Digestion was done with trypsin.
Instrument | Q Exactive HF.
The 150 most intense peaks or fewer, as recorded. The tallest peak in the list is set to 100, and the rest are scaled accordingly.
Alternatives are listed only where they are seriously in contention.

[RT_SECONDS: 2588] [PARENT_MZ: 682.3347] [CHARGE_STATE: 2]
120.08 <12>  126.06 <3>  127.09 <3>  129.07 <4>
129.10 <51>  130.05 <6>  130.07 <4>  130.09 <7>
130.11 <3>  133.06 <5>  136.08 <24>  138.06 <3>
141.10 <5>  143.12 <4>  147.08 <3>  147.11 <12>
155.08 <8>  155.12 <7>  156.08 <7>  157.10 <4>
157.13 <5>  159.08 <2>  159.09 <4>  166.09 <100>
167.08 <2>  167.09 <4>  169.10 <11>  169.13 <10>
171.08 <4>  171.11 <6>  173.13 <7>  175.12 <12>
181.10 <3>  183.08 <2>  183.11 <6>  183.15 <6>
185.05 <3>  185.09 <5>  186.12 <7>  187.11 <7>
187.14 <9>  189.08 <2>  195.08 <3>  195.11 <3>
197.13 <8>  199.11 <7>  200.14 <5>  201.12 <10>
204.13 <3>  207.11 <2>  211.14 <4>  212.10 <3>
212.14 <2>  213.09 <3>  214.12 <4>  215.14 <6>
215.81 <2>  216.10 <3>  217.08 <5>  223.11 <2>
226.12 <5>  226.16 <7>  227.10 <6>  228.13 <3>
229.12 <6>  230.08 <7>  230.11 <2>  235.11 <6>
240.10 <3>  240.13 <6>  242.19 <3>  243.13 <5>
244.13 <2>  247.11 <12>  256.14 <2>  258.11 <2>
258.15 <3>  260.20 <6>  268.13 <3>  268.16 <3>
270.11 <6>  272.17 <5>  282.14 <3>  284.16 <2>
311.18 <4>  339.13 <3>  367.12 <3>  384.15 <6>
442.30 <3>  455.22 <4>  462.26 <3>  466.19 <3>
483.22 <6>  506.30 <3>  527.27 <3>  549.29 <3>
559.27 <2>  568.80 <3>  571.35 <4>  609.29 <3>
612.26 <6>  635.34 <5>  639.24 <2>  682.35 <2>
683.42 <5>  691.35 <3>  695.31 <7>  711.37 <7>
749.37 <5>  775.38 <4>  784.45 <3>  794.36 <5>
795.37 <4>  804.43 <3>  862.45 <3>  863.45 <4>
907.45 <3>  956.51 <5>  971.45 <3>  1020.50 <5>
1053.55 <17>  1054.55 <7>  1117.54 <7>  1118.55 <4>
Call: VM[+15.9949]PGDNVEM[+15.9949]VLK (90%)
Formula: C57H98N14O20S2
Mass error: +1.8 ppm
Share of listed intensity explained: 22%
Observed mass: 1362.655 Da
Stretches of unproven order: V1-M2, G4-V7, M9-V10
Identified fragments: 129.10 -> y1-18; 130.09 -> y1-17; 147.11 -> y1; 183.11 -> b2-64; 242.19 -> y2-18; 247.11 -> b2; 260.20 -> y2; 442.30 -> y4-64; 506.30 -> y4; 559.27 -> y10^2+; 571.35 -> y5-64; 635.34 -> y5; 784.45 -> y7-64; 794.36 -> b8-64; 795.37 -> b8-64 M+1; 1020.50 -> y9; 1053.55 -> y10-64; 1054.55 -> y10-64 M+1; 1117.54 -> y10; 1118.55 -> y10 M+1